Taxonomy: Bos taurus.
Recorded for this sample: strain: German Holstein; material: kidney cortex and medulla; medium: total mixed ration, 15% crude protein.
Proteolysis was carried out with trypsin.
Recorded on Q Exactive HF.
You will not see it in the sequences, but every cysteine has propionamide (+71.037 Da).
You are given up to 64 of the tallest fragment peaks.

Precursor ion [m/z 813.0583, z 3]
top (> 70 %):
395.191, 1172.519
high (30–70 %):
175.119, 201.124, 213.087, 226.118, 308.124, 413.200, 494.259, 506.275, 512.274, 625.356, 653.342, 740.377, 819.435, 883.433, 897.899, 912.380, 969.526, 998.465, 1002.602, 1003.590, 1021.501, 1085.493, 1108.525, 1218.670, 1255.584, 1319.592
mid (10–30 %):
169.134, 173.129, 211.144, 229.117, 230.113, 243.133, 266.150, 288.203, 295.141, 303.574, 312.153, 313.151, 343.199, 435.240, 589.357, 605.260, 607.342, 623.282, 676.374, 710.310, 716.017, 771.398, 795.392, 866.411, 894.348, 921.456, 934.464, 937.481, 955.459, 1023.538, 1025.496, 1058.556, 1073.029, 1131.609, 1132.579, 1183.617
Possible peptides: {"ETVTVLPGASYFSSDE[Methyl]SFAM[Oxidation]IR": 0.90}
Calculated mass: 2436.1519 Da; Precursor mass error: +0.5 ppm; Bonds covered: 12 of 21; Protein match: Succinyl-CoA:3-ketoacid-coenzyme A transferase (OXCT1, A0A3Q1LIX4); Species: Bos taurus; Measured neutral mass: 2436.153 Da; Residues the ladder does not order: E1-L6, P7-Y11
Peaks accounted for: 1172.519 -> y10, 175.119 -> y1, 512.274 -> b5-H2O, 740.377 -> y6, 1108.525 -> y10-CH4SO, 413.200 -> b4-H2O, 1085.493 -> y9, 506.275 -> y4, 653.342 -> y5, 897.899 -> y16^2, 883.433 -> y7, 226.118 -> internal PGA, 1319.592 -> y11, 625.356 -> b6-H2O, 213.087 -> b2-H2O, 998.465 -> y8, 1021.501 -> y9-CH4SO, 819.435 -> y7-CH4SO, 313.151 -> internal PGAS, 676.374 -> y6-CH4SO, 312.153 -> b3-H2O, 288.203 -> y2, 934.464 -> y8-CH4SO, 866.411 -> y7-NH3, 623.282 -> internal PGASYF, 435.240 -> y3